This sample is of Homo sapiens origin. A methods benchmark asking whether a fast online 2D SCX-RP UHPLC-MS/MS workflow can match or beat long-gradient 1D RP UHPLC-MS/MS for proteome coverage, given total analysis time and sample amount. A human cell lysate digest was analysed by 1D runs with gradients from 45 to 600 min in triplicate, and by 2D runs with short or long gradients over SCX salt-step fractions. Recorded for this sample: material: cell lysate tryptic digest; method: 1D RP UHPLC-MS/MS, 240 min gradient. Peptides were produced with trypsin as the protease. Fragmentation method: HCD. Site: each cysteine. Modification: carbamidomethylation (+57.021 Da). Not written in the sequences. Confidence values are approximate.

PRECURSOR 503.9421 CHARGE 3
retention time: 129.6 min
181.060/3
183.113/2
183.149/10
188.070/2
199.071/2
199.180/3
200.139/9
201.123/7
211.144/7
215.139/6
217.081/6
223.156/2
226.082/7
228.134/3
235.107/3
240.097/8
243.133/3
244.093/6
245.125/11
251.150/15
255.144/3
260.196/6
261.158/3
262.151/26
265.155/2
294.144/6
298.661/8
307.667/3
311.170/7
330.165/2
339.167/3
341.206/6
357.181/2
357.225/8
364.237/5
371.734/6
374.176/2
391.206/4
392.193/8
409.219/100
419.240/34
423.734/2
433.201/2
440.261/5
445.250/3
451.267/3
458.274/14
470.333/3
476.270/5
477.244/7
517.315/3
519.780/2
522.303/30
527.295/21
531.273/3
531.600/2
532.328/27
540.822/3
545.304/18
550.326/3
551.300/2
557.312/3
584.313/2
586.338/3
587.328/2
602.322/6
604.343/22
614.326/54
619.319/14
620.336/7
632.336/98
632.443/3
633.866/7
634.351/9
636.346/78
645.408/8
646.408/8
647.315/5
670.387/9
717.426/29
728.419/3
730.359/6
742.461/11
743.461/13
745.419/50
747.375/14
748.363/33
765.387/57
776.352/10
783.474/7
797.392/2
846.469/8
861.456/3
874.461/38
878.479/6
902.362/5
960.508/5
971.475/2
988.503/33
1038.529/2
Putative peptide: RSLTSSLENIFSR
Chance of being right: 0.99
Elemental formula: C64H108N20O22
Monoisotopic mass: 1508.7947 Da
Explained intensity: 71%
Bond coverage: 9 of 12
Order taken from the database: R1-L3, S12-R13
Fragment annotation:
SL-H2O internal 183.11
NI-CO internal 200.14
SL internal 201.12
LT internal 215.14
EN-H2O internal 226.08
NI internal 228.13
FS internal 235.11
LE internal 243.13
EN internal 244.09
y2-NH3+ 245.13
IF internal 261.16
y2+ 262.15
b6-H2O++ 307.67
SLE internal 330.17
b3+ 357.23
y3-H2O+ 391.21
y3-NH3+ 392.19
y3+ 409.22
b4-H2O+ 440.26
b4+ 458.27
y4+ 522.30
b5-H2O+ 527.30
b5+ 545.30
b10++ 551.30
a6+ 604.34
b6-H2O+ 614.33
y5-NH3+ 619.32
b6+ 632.34
y5+ 636.35
a7+ 717.43
b7+ 745.42
y6-H2O+ 747.38
y6-NH3+ 748.36
y6+ 765.39
a8+ 846.47
b8+ 874.46
y7+ 878.48
a9+ 960.51
b9-NH3+ 971.48
b9+ 988.50